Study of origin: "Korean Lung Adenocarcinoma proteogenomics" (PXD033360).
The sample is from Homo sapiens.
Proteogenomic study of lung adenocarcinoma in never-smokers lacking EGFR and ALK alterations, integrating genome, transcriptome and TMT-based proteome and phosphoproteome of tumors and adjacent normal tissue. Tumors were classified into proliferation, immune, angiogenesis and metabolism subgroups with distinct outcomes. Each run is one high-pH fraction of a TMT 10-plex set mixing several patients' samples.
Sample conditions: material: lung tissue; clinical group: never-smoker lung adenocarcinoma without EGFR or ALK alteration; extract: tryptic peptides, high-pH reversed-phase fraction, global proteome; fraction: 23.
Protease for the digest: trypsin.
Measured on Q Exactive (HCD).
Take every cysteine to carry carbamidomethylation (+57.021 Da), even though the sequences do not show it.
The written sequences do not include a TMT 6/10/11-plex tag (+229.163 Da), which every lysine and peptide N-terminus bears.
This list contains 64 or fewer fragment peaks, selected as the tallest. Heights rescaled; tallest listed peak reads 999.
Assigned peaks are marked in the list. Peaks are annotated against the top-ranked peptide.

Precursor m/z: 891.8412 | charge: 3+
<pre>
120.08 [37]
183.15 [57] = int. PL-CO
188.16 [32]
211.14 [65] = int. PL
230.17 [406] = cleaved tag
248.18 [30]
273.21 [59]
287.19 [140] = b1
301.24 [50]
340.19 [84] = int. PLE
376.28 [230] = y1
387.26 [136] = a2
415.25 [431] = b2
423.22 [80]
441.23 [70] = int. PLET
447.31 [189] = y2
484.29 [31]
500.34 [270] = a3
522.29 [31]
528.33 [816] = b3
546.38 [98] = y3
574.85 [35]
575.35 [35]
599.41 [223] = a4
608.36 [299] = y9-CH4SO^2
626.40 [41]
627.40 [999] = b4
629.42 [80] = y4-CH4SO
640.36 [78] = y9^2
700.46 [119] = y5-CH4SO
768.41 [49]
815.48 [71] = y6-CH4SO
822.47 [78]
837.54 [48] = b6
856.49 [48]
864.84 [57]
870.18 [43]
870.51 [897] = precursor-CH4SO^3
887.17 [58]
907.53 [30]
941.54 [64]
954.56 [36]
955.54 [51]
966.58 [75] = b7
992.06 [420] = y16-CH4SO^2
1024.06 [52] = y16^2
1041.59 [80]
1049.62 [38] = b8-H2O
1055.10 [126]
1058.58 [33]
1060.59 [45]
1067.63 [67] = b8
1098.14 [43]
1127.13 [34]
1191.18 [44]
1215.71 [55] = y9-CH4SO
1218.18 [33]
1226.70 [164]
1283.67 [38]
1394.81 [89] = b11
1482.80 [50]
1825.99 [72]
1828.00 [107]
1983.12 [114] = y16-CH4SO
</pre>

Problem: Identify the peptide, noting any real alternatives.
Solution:
- GQLVPLETVLDMLRDAM[+15.9949]VAK (probable)
- GQLVPLETVLDM[+15.9949]LRDAMVAK (unlikely)

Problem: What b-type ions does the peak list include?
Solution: b1, b2, b3, b4, b6, b7, b8 and b11.

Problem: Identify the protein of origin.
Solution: Adenylate kinase isoenzyme 1 (AK1, P00568), residues 64 to 83.

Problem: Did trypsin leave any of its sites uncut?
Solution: Yes; the enzyme missed 1, after R14.

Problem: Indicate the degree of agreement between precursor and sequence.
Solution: From the calculated m/z, 891.8410, an error of +0.3 ppm follows.